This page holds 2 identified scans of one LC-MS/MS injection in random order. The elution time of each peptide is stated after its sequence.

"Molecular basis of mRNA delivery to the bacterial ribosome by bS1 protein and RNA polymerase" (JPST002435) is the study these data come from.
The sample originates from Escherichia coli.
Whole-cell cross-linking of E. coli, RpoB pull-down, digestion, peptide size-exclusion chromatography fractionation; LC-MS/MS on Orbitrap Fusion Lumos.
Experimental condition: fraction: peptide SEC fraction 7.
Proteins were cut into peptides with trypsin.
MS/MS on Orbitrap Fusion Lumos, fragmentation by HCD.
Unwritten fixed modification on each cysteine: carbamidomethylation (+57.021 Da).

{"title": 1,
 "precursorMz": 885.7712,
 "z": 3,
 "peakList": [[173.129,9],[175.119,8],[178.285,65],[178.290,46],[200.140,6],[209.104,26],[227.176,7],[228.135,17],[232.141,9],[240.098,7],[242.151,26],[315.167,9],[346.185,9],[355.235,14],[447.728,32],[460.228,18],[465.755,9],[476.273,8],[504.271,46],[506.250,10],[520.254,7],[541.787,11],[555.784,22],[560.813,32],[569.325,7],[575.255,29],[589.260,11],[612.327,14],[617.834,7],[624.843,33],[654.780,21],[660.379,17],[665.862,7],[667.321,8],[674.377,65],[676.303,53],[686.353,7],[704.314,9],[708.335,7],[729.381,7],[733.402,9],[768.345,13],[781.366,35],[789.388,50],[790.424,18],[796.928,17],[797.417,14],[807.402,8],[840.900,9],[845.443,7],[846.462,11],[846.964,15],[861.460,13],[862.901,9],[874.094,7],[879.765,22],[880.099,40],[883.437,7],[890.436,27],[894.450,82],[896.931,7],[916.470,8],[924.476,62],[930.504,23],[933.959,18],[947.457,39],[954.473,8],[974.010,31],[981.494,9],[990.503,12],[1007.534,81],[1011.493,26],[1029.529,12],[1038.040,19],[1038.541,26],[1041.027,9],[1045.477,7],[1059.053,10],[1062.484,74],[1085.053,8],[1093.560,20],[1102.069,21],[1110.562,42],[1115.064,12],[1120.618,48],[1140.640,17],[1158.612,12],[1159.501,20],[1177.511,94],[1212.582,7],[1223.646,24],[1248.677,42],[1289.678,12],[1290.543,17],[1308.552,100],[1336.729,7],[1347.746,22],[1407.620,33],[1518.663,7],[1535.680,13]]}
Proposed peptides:
1. AHPDVFNILLQVMDN(+0.98)GTLTDNNGR (99%)
Interpreted peaks:
y1	175.119
y2	232.141
y3	346.185
y4	460.228
y5	575.255
y6	676.303
y7	789.388
y8	890.436
y9	947.457
y10	1062.484
y11	1177.511
y11²⁺	589.260
y12	1308.552
y12²⁺	654.780
y13	1407.620
y13²⁺	704.314
y14	1535.680
y14²⁺	768.345
b2	209.104
b5	520.254
b6	667.321
b7	781.366
b8	894.450
b8²⁺	447.728
b9	1007.534
b9²⁺	504.271
b10	1120.618
b10²⁺	560.813
b11	1248.677
b11²⁺	624.843
b12	1347.746
b12²⁺	674.377
b14²⁺	797.417
b16²⁺	883.437
b17²⁺	933.959
b18²⁺	990.503
b19²⁺	1041.027
b22²⁺	1212.582
y11-H2O	1159.501
y12-H2O	1290.543
y14-NH3	1518.663
b12-NH3²⁺	665.862
b18-H2O²⁺	981.494
precursor-H2O³⁺	879.765
precursor-NH3³⁺	880.099
internal-NI-CO	200.140
internal-IL	227.176
internal-NI	228.135
internal-LQ	242.151
internal-LLQ	355.235
internal-PDVFNI	686.353
Recorded at 93.8 min

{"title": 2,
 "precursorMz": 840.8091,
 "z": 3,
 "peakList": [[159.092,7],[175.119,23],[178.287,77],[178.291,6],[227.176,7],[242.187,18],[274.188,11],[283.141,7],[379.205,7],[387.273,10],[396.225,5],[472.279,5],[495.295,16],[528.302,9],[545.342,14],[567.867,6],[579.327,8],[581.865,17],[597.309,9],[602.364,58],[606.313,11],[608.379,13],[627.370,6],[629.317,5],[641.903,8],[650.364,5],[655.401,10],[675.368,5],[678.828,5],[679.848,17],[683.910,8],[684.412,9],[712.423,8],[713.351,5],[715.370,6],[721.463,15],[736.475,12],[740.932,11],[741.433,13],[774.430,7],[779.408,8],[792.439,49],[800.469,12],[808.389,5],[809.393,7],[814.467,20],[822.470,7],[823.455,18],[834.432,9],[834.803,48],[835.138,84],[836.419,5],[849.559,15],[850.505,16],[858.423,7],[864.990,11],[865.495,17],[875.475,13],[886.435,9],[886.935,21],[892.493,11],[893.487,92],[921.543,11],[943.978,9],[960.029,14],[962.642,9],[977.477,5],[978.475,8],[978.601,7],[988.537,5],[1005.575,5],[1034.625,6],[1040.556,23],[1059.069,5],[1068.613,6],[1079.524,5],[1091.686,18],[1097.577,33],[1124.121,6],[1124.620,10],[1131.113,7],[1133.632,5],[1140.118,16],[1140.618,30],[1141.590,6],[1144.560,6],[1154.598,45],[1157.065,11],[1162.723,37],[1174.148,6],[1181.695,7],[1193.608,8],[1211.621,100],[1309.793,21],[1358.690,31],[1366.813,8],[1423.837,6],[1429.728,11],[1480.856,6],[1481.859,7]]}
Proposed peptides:
1. IKPGQLVLLEAFGGGFTW(+3.99)GSALVR (90%)
Interpreted peaks:
y1	175.119
y2	274.188
y3	387.273
y5	545.342
y6	602.364
y7	792.439
y8	893.487
y9	1040.556
y10	1097.577
y11	1154.598
y12	1211.621
y12²⁺	606.313
y13	1358.690
y13²⁺	679.848
y14	1429.728
y14²⁺	715.370
y22²⁺	1140.118
b2	242.187
b7	736.475
b8	849.559
b9	962.642
b10	1091.686
b11	1162.723
b11²⁺	581.865
b12	1309.793
b12²⁺	655.401
b13	1366.813
b13²⁺	683.910
b14	1423.837
b14²⁺	712.423
b15	1480.856
b15²⁺	740.932
b16²⁺	814.467
b17²⁺	864.990
b18²⁺	960.029
b19²⁺	988.537
b22²⁺	1124.121
y7-H2O	774.430
y8-H2O	875.475
y12-H2O	1193.608
y12-H2O²⁺	597.309
y22-H2O²⁺	1131.113
b21-NH3²⁺	1059.069
precursor-H2O³⁺	834.803
precursor-NH3³⁺	835.138
internal-LL	227.176
internal-PGQ	283.141
internal-PGQL	396.225
internal-PGQLV	495.295
internal-PGQLVL	608.379
immonium W	159.092
b13²⁺ isotope	684.412
b15²⁺ isotope	741.433
b17²⁺ isotope	865.495
b22²⁺ isotope	1124.620
y22²⁺ isotope	1140.618
b15 isotope	1481.859
Recorded at 88.9 min